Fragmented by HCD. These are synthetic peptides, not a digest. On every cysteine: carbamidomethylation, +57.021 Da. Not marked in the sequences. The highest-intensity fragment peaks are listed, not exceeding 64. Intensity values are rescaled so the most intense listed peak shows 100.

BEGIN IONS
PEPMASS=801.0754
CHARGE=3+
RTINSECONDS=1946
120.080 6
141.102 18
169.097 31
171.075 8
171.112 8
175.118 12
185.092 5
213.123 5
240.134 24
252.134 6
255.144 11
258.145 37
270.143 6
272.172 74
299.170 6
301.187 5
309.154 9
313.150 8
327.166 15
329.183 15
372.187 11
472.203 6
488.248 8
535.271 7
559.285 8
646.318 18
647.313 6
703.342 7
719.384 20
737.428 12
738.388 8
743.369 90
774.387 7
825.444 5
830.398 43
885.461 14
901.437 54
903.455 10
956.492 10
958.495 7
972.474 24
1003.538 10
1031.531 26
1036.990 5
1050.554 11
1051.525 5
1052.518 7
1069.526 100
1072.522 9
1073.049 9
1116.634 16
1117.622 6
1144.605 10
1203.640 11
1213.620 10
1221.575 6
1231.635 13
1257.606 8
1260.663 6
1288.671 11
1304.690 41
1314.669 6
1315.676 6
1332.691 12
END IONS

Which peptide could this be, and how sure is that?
{"SGLAFSRPSQLSTPAASPSASEPR": "firm, 99%"}

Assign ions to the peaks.
y(11)+ at 1069.53, y(7)+ at 743.37, y(2)+ at 272.17, y(9)+ at 901.44, y(8)+ at 830.40, a(13)+ at 1304.69, b(3)+ at 258.15, int PA at 169.10, b(10)+ at 1031.53, b(3)-H2O+ at 240.13, y(10)+ at 972.47, b(7)+ at 719.38, int PA-CO at 141.10, y(6)+ at 646.32, int PAAS at 327.17, b(4)+ at 329.18, b(9)-H2O+ at 885.46, b(12)+ at 1231.64, b(13)+ at 1332.69, y(1)+ at 175.12, y(7)++ at 372.19, y(2)-NH3+ at 255.14, a(12)+ at 1203.64, b(11)+ at 1144.61, b(9)+ at 903.46, a(10)+ at 1003.54, b(12)-H2O+ at 1213.62, y(13)+ at 1257.61, y(5)+ at 559.29, y(4)+ at 488.25, int GL at 171.11, int PSQ at 313.15, y(11)++ at 535.27, b(13)-NH3+ at 1315.68, int TPA at 270.14, int TPA-H2O at 252.13, b(13)-H2O+ at 1314.67, int PSASE at 472.20, F immonium at 120.08, y(11)-H2O+ at 1051.53, a(4)+ at 301.19, int PS at 185.09

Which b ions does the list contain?
b3, b4, b7, b9, b10, b11, b12 and b13.